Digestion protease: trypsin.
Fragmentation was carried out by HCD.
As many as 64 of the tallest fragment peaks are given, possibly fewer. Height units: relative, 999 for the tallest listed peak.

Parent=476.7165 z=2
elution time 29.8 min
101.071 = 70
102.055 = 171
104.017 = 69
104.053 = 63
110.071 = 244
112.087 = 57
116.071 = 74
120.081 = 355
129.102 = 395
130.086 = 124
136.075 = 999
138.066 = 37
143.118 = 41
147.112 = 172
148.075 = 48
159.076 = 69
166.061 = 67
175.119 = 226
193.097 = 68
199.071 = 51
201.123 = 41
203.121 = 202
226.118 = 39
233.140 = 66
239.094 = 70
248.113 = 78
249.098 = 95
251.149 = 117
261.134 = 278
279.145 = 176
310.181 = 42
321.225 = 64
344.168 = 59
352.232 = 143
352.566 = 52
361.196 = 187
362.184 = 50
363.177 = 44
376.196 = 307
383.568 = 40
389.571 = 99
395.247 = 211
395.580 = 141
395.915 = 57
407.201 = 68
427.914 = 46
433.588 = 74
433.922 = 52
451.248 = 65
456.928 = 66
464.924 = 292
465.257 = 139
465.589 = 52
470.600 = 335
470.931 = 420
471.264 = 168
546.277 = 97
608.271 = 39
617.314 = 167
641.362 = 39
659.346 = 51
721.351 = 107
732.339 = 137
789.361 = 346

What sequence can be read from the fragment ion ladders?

The precursor ion at m/z 476.7165 carries charge 2+, so its neutral mass is 951.418 Da.

Take water plus a proton (19.018) as the start and read the y series from the C-terminus:
y1 175.119: +156.101 = R
y2 361.196: +186.077 = W
y4 546.277: +185.081 = tentatively A + N, or G + Q, order unknown
y5 617.314: +71.037 = A
y6 732.339: +115.025 = perhaps D
y7 789.361: +57.022 = G
MH+ - last y ion: 163.06 = Y

Result: YG[115.025 Da]A[185.081 Da]WR, incomplete where a mass is shown.

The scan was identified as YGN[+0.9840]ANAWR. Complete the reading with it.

- N[+0.9840]: calculated 115.027, observed 115.025
- NA: calculated 185.080, observed 185.081
Total: 951.420 Da calculated, 951.418 Da from the precursor.

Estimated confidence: very strong, 99%
Ions assigned:
imm. R-NH3	112.087
imm. Y	136.075
y1	175.119
a2	193.097
y2-NH3	344.168
y2	361.196
y4	546.277
y5	617.314
y6	732.339
y7	789.361